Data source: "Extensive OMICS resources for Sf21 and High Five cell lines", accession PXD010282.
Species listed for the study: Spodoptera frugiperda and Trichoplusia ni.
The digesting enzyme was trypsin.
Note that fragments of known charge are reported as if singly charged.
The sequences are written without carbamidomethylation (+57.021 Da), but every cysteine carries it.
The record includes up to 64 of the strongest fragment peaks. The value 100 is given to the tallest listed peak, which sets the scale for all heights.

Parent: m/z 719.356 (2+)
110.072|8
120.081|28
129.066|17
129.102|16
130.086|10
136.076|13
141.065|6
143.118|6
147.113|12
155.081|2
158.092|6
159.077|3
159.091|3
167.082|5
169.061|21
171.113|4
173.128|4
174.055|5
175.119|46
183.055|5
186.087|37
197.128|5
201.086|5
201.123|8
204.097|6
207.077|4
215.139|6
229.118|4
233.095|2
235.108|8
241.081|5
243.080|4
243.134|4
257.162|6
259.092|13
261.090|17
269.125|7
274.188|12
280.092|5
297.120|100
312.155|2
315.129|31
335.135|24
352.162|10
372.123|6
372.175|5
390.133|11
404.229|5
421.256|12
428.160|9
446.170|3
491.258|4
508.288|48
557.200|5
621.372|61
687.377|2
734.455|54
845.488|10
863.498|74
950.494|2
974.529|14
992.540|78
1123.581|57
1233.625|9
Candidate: EGQMEEILSFVR - secure
Mods: none | Backbone bonds with an ion: 9 of 11 | Residues the ladder does not order: E1-Q3
Peak labels: immonium F 120.081, y(1)-NH3 158.092, a(2) 159.077, b(2)-H2O 169.061, internal LS-CO 173.128, y(1) 175.119, internal GQ 186.087, internal LS 201.123, internal EI-CO 215.139, internal ME-CO 233.095, internal SF 235.108, internal EE-H2O 241.081, internal ME-H2O 243.080, internal EI 243.134, y(2)-NH3 257.162, internal EE 259.092, internal ME 261.090, y(2) 274.188, b(3)-H2O 297.120, b(3) 315.129, internal MEE-H2O 372.123, internal EEI 372.175, internal MEE 390.133, y(3)-NH3 404.229, y(3) 421.256, b(4)-H2O 428.160, b(4) 446.170, y(4)-NH3 491.258, y(4) 508.288, b(5)-H2O 557.200, y(5) 621.372, y(6) 734.455, y(7)-H2O 845.488, y(7) 863.498, y(8)-H2O 974.529, y(8) 992.540, y(9) 1123.581, y(10)-H2O 1233.625